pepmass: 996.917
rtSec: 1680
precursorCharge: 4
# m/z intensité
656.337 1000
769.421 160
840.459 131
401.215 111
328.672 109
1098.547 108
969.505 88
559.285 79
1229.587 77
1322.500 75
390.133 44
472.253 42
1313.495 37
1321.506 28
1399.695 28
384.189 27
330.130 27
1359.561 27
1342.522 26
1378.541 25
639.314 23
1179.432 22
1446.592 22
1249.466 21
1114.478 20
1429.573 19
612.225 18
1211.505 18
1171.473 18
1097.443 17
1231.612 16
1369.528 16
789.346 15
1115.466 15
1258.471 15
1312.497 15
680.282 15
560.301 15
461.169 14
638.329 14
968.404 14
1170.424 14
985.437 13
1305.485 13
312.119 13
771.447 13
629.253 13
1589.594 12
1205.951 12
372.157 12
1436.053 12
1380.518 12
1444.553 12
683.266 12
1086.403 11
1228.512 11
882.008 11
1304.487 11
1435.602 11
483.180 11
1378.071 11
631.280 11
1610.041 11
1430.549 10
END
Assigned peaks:
312.119  int(EAE-H2O)
328.672  y6++
330.130  int(EAE)
384.189  y3-NH3+
390.133  int(MEE)
401.215  y3+
461.169  int(MEEA)
472.253  y4+
483.180  b4+
559.285  y5+
612.225  b5+
638.329  y6-H2O+
639.314  y6-NH3+
656.337  y6+
683.266  b6+
769.421  y7+
840.459  y8+
968.404  b8+
969.505  y9+
1097.443  b9+
1098.547  y10+
1170.424  b22-NH3++
1211.505  b11+
1229.587  y11+
1369.528  b27-H2O++
1378.541  b27++
1399.695  y13+
1435.602  y29-H2O++
Ranked matches:
1) [Gln->pyro-Glu]-QENQEAEREGGM[Oxidation]SC[Carbamidomethyl]SC[Carbamidomethyl]SSGSGEASAGLMEEALPSAPER (moderate)
2) [Gln->pyro-Glu]-QENQEAEREGGMSC[Carbamidomethyl]SC[Carbamidomethyl]SSGSGEASAGLM[Oxidation]EEALPSAPER (very weak)
Measured neutral mass: 3983.639 Da

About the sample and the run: Taxon: Homo sapiens. Conditions of this sample: material: cell lysate GST pull-down; extract: GST affinity purification, tryptic peptides. The proteins were cleaved with trypsin. Mass spectrometer Q Exactive, fragmentation HCD.